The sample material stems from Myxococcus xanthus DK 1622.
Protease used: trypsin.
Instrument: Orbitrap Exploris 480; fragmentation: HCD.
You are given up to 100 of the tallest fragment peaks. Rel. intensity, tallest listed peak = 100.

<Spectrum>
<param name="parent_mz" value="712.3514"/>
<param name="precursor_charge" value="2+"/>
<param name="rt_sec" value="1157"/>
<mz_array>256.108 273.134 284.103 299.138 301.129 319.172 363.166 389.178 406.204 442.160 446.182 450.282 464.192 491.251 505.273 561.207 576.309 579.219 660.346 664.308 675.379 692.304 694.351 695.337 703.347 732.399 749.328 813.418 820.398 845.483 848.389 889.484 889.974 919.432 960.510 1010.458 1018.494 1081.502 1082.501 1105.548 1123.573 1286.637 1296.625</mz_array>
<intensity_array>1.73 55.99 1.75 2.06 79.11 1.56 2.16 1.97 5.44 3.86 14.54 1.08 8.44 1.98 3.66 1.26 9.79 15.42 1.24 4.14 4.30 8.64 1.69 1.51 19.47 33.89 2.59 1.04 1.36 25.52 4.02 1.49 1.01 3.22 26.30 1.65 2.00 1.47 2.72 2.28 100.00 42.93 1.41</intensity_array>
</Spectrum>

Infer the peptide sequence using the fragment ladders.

The precursor sits at m/z 712.3514 with charge 2+, so the neutral mass is 1422.688 Da.

With water plus a proton (19.018) as the starting point, the y ladder from the C-terminus reads:
y? 319.172: +300.154 = a gap that this step does not resolve
y? 406.204: +87.032 = S
y? 505.273: +99.069 = V
y? 576.309: +71.036 = A
y? 675.379: +99.070 = V
y? 732.399: +57.020 = G
y? 845.483: +113.084 = L/I
y? 960.510: +115.027 = D
y? 1123.573: +163.063 = Y
y? 1286.637: +163.064 = Y
What is left from the last y ion to MH+: 137.06 = H

b ladder, starting at 1.007 for a proton, read from the N-terminus:
b2 301.129: +300.122 = tentatively H + Y, or N + W, order unknown
b3 464.192: +163.063 = Y
b4 579.219: +115.027 = D
b5 692.304: +113.085 = L/I
b6 749.328: +57.024 = G
b7 848.389: +99.061 = V
b8 919.432: +71.043 = A
b9 1018.494: +99.062 = V

Partial sequence: HYYDLGVAVS[300.154]. I and L are not distinguished.

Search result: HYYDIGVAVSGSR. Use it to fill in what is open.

Gap 300.154 -> GSR (300.155)
The peptide's calculated mass is 1422.689 Da.

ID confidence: 99%
Assignments: a2 = 273.13, b2 = 301.13, y3 = 319.17, y4-NH3 = 389.18, y4 = 406.20, int. YYD = 442.16, b3-H2O = 446.18, b3 = 464.19, y5 = 505.27, b4-H2O = 561.21, y6 = 576.31, b4 = 579.22, a5 = 664.31, y7 = 675.38, b5 = 692.30, p-H2O²⁺ = 703.35, y8 = 732.40, b6 = 749.33, a7 = 820.40, y9 = 845.48, b7 = 848.39, b8 = 919.43, y10 = 960.51, b9 = 1018.49, y11 = 1123.57, y12 = 1286.64